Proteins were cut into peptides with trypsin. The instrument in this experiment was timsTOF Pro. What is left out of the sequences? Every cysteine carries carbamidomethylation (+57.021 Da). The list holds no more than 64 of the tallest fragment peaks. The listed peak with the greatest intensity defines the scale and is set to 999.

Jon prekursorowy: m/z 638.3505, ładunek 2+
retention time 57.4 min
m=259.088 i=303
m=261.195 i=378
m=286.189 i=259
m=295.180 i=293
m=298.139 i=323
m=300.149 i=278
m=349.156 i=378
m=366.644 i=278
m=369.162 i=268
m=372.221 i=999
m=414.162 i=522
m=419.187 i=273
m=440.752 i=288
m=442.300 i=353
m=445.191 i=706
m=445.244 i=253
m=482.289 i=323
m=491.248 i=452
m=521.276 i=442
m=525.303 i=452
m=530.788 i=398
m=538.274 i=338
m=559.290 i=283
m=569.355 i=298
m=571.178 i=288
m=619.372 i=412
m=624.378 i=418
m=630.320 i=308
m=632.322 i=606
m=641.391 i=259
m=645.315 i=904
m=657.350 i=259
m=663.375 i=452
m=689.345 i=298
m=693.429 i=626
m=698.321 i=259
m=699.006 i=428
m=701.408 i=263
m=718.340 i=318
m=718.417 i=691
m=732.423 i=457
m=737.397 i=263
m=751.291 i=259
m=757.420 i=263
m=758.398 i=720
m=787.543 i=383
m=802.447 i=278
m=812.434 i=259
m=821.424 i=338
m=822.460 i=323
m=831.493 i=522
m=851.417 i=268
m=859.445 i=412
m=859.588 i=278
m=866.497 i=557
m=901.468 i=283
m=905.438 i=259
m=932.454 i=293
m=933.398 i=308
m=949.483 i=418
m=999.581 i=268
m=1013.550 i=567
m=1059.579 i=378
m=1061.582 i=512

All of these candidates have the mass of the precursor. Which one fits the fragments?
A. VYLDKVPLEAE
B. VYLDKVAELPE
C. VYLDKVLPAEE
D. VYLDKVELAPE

(C)
Totals of matched b and y ions: 4 for A, 4 for B, 7 for C and 4 for D.

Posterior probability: 0.90
Matched peaks:
y4: 445.191
b6: 718.417
y9: 1013.550
b7: 831.493
b4: 491.248
y2-H2O: 259.088
b9: 999.581
y6: 657.350